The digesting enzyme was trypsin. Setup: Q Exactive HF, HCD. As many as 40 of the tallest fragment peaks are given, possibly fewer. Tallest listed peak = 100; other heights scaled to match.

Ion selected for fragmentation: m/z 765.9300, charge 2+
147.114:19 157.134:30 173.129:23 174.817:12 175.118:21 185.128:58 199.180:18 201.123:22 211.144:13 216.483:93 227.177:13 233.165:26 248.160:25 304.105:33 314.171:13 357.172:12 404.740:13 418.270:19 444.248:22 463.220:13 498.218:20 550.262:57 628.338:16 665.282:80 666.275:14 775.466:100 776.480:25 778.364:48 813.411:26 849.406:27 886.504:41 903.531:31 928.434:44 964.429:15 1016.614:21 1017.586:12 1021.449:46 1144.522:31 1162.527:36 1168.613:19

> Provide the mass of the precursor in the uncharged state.
1529.845 Da [(m/z − 1.00728) × 2].

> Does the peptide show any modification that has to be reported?
No, none.

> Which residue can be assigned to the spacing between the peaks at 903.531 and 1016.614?
The difference is 113.083, which corresponds to leucine or isoleucine (L/I), residue mass 113.084.

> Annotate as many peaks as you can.
147.114  y1
157.134  a2
185.128  b2
248.160  y2
314.171  b3
418.270  y4
498.218  b5-NH3
628.338  b6
775.466  y7
886.504  y8-NH3
903.531  y8
1016.614  y9

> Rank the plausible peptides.
LAESNIQPIFAVTK 99%

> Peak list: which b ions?
b2, b3 and b6.